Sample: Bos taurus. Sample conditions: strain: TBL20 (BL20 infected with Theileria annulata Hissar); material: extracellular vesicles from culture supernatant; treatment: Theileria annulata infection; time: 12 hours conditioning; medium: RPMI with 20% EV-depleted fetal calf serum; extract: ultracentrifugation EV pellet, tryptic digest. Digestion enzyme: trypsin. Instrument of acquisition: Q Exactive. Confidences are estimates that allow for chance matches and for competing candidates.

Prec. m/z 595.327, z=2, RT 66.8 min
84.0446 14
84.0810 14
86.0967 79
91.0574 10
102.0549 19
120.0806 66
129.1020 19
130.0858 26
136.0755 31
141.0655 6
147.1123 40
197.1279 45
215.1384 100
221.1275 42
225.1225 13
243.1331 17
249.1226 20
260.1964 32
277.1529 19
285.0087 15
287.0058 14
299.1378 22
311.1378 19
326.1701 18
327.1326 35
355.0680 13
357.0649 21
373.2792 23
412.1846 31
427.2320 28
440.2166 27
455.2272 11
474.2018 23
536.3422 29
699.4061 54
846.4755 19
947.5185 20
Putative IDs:
1. ELTFYYLIK	almost certain, 99%
PTMs: none
Formula: C60H88N10O15
Calculated monoisotopic mass: 1188.6431 Da
Intensity explained: 84%
Backbone bonds with an ion: 7 of 8
From protein: Pregnancy zone protein (LOC506828, F1MJK3)
Species: Bos taurus
Precursor neutral mass: 1188.639 Da
Residues whose order the peaks leave open: E1-L2
Peak annotations: [(215.1384, "a(2)"), (86.0967, "Imm-L/I"), (120.0806, "Imm-F"), (699.4061, "y(5)"), (221.1275, "internal TF-CO"), (147.1123, "y(1)"), (327.1326, "internal YY"), (260.1964, "y(2)"), (136.0755, "Imm-Y"), (412.1846, "internal TFY"), (536.3422, "y(4)"), (440.2166, "internal YYL"), (130.0858, "y(1)-NH3"), (373.2792, "y(3)"), (474.2018, "internal FYY"), (299.1378, "internal YY-CO"), (947.5185, "y(7)"), (249.1226, "internal TF"), (102.0549, "a(1)"), (311.1378, "internal FY"), (846.4755, "y(6)"), (129.1020, "y(1)-H2O"), (277.1529, "internal YL"), (326.1701, "b(3)-H2O"), (243.1331, "b(2)"), (84.0446, "Imm-E-H2O"), (84.0810, "Imm-K-NH3"), (225.1225, "b(2)-H2O")]